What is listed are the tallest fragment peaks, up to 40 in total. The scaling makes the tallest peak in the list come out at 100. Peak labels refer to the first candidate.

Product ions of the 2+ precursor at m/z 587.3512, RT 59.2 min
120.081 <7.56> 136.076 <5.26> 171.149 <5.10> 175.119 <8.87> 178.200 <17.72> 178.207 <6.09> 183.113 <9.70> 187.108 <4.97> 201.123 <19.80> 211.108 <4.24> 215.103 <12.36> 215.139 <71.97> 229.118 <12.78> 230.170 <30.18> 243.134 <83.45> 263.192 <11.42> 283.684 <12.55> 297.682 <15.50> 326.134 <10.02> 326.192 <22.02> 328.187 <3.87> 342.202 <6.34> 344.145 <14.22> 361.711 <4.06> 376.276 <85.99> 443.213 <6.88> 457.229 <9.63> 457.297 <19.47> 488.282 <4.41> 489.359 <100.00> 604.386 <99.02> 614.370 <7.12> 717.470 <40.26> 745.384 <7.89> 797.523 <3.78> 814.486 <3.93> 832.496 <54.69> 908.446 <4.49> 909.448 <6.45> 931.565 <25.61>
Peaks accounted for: 376.28 y1 +K[TMT6plex], 489.36 y2 +I, 604.39 y3 +D, 717.47 y4 +I, 832.50 y5 +D, 931.57 y6 +V, 243.13 b2 +LE, 342.20 b3 +V, 457.23 b4 +D, 814.49 y5-H2O, 215.14 a2, 187.11 internal VD-CO, 201.12 internal EV-CO, 211.11 internal EV-H2O, 215.10 internal VD, 229.12 internal EV, 326.13 internal EVD-H2O, 328.19 internal VDI, 344.15 internal EVD, 443.21 internal VDID, 230.17 tag ion
ID: LEVDIDIK[TMT6plex], 0.99
Modified residues: a TMT 6/10/11-plex tag on K8
Chemical formula: C50[13C]4H93N10[15N]O17
Calculated mass: 1172.6855 Da
Error: +2.0 ppm
Backbone bonds with an ion: 6 of 7
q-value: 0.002
Protein: Fibrinogen alpha chain (Fga, E9PV24)
Stretches of unproven order: L1-E2

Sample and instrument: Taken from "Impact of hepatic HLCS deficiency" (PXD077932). The sample was taken from Mus musculus. The proteins were cleaved with trypsin. Precursors were fragmented using HCD; instrument: Orbitrap Fusion Lumos.